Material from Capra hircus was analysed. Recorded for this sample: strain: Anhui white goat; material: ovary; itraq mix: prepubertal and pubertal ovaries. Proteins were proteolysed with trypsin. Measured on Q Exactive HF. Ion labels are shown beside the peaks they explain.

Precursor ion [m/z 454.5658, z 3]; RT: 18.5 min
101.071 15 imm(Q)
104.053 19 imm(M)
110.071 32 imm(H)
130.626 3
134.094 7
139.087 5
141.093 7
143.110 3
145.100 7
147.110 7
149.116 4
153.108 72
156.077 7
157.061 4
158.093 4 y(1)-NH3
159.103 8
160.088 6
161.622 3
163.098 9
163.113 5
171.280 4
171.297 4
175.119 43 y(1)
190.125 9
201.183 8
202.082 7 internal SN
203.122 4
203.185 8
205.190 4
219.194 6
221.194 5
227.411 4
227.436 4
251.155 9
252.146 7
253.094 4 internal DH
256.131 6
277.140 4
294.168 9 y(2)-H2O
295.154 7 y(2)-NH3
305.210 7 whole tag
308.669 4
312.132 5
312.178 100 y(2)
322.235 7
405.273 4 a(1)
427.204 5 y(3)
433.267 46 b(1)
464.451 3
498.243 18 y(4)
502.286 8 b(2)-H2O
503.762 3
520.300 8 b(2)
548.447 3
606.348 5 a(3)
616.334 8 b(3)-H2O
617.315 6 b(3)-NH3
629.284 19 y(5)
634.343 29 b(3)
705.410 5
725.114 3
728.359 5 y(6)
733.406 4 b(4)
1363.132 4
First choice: (itraq8)-QSNVMADHR 99%
Elemental formula: C48[13C]7H92N19[15N]O18S | Calculated monoisotopic mass: 1360.6824 Da | Precursor error: -5.0 ppm | Matched intensity: 59% | Backbone bonds with an ion: 8 of 8 | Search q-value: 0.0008 | Order taken from the database: none